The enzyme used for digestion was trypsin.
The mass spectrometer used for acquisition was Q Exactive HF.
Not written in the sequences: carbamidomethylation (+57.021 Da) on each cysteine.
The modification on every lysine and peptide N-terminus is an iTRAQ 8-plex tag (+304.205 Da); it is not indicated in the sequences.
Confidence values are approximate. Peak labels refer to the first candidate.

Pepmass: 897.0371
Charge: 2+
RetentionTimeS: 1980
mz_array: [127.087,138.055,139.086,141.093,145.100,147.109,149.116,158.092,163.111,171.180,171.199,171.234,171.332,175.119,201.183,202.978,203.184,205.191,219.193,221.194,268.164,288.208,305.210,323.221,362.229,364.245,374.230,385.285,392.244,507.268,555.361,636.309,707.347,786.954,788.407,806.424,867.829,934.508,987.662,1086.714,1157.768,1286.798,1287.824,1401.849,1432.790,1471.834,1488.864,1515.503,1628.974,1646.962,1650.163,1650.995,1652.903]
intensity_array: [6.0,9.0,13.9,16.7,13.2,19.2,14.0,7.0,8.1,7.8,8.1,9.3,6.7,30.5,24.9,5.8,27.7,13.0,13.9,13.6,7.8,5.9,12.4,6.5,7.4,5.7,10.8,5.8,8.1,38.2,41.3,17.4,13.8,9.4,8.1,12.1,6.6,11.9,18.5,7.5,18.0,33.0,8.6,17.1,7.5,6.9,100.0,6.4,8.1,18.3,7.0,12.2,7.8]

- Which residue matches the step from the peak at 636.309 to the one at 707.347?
  The distance between the peaks is 71.038, which fits the residue mass of alanine (A), 71.037.

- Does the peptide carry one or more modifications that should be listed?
  None.

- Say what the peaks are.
  175.119 y1 +R | 288.208 y2 +L | 555.361 y5 +PLG | 987.662 y6 +K | 1086.714 y7 +V | 1157.768 y8 +A | 1286.798 y9 +E | 1401.849 y10 +D | 392.244 b1 +S | 507.268 b2 +D | 636.309 b3 +E | 707.347 b4 +A | 806.424 b5 +V | 158.092 y1-NH3 | 788.407 b5-H2O | 1488.864 b9-NH3 | 364.245 a1 | 268.164 int PLG

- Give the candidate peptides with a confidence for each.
  SDEAVKPLGLR
Confidence: 0.99

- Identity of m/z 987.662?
  The peak at m/z 987.662 is y6: the last 6 residues (KPLGLR), charge 1+.

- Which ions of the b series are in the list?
  b1, b2, b3, b4 and b5.

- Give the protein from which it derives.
  Fatty acid synthase (A0A8C2RSK8), residues 800 to 810 (shared; other genes: 3).